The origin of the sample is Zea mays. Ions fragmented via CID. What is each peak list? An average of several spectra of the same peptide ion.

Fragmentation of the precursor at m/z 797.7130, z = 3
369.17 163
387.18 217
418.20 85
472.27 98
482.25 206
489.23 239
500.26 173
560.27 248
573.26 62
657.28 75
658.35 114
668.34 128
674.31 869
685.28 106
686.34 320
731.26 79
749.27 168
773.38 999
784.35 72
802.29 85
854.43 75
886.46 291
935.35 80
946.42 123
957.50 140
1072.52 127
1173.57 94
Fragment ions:
369.17: b(4)-H2O
387.18: b(4)
418.20: y(3)
472.27: a(5)
482.25: b(5)-H2O
489.23: y(4)
500.26: b(5)
560.27: y(5)
657.28: y(6)-NH3
658.35: a(6)
668.34: b(6)-H2O
674.31: y(6)
686.34: b(6)
773.38: b(7)
854.43: b(8)-H2O
886.46: y(8)
946.42: y(17)++
957.50: y(9)
1072.52: y(10)
1173.57: y(11)
Likeliest peptide: GDITLWSVDC(cam)ATDAIVNAANER, 0.99
PTMs: carbamidomethylation on C10
Elemental formula: C100H159N29O37S
Explained intensity: 88%
Bond coverage: 12 of 21